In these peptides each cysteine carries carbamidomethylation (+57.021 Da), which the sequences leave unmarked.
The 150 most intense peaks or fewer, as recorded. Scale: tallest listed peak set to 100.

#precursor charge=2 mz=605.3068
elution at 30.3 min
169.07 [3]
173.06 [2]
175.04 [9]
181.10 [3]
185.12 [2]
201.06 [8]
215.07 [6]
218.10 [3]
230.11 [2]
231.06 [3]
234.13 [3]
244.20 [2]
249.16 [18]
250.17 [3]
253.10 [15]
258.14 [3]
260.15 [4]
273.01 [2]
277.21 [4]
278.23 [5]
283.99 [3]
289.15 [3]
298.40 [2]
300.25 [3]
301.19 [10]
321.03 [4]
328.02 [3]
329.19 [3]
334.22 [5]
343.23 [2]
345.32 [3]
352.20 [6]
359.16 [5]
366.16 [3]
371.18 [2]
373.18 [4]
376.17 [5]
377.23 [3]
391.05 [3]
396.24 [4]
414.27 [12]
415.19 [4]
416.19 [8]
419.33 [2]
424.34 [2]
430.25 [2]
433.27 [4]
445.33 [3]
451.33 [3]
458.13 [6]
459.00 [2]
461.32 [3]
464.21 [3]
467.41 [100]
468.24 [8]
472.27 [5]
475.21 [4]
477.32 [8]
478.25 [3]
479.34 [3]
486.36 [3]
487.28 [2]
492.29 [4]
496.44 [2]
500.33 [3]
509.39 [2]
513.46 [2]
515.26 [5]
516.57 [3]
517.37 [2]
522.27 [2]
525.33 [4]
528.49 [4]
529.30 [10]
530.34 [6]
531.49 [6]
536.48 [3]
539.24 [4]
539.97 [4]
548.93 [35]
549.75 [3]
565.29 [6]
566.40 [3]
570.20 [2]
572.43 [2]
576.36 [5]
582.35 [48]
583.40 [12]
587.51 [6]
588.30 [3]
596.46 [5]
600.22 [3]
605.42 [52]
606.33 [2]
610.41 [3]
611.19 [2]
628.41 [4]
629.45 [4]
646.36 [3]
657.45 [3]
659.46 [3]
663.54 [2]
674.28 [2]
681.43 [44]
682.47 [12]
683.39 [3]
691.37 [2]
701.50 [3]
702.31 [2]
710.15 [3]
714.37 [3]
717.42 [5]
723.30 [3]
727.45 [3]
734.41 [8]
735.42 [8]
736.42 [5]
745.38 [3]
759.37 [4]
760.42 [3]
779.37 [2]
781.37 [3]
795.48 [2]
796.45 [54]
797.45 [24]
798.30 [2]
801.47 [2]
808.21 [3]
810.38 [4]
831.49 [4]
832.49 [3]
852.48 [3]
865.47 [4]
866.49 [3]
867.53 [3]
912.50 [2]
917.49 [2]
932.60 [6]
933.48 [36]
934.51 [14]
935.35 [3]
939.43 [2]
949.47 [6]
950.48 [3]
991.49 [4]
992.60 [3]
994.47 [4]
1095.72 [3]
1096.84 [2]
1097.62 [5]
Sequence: IYHDVPFYR, very strong
PTMs: none; Elemental formula: C59H80N14O14; Monoisotopic mass: 1208.5978 Da; Matched intensity: 45%; Cleavages seen: 6 of 8; Measured neutral mass: 1208.599 Da
Ions assigned: y1 = 175.04 | a2 = 249.16 | b2 = 277.21 | b3-18 = 396.24 | b3 = 414.27 | b3 M+1 = 415.19 | y7^2 = 467.41 | b4 = 529.30 | y8^2 = 548.93 | y4 = 582.35 | y4 M+1 = 583.40 | b5 = 628.41 | y5 = 681.43 | y5 M+1 = 682.47 | y6 = 796.45 | y6 M+1 = 797.45 | y7 = 933.48 | y7 M+1 = 934.51

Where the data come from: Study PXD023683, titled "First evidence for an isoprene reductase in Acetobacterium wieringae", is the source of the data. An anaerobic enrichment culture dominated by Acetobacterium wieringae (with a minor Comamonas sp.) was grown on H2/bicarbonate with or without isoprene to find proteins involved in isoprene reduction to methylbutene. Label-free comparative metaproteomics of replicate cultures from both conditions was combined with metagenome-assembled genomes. Recorded for this sample: organism: enrichment culture (Acetobacterium wieringae and Comamonas sp.); material: cells; medium: H2/bicarbonate minimal medium; treatment: isoprene; time: 10 days. The digestion used trypsin. Note that the data were acquired on Orbitrap Fusion Lumos with HCD fragmentation. MS2 resolution: low (0.5 m/z tolerance).